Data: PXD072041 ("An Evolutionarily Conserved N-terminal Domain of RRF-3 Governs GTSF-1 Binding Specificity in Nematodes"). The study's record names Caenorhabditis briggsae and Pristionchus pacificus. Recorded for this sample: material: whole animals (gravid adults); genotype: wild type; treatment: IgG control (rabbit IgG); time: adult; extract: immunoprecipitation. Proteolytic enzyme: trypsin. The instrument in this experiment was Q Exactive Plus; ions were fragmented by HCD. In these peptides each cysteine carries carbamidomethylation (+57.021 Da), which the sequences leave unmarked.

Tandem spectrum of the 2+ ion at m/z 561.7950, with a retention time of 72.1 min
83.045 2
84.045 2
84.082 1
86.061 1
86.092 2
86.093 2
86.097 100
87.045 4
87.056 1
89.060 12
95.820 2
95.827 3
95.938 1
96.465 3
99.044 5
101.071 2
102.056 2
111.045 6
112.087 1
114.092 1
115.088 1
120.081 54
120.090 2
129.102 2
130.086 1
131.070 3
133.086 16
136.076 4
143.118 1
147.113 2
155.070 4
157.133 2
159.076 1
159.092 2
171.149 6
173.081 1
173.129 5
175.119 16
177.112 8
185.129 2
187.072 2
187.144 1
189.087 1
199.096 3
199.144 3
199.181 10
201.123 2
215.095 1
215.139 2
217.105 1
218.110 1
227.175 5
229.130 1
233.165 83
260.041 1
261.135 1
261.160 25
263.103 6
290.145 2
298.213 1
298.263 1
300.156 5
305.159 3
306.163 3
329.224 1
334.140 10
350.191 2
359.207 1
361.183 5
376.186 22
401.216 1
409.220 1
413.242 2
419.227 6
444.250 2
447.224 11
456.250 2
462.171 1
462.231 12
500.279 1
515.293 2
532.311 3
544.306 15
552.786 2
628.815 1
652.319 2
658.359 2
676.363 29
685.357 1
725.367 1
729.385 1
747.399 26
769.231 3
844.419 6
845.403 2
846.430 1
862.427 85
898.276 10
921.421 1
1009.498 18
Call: LFDALTTADR, probability 99%
PTMs: none
Calculated monoisotopic mass: 1121.5717 Da
Intensity explained: 72%
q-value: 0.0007
Protein match: 39S ribosomal protein L28, mitochondrial (WBGene00106943, A0A2A6D0H0)
Organism: Pristionchus pacificus
Precursor neutral mass: 1121.575 Da
Residues the ladder does not order: L5-T6
Fragment ions: 86.097: imm. L/I | 862.427: y8 | 233.165: a2 | 120.081: imm. F | 676.363: y6 | 747.399: y7 | 261.160: b2 | 376.186: b3 | 1009.498: y9 | 175.119: y1 | 462.231: y4 | 447.224: b4 | 334.140: internal FDA | 263.103: internal FD | 419.227: a4 | 844.419: y8-18 | 300.156: internal DAL | 361.183: y3 | 187.072: internal DA | 157.133: internal AL-28 | 552.786: precursor-18(2+) | 215.139: internal LT | 185.129: internal AL | 290.145: y2 | 845.403: y8-17 | 187.144: internal LT-28 | 729.385: y7-18 | 112.087: imm. R-17 | 159.076: internal DA-28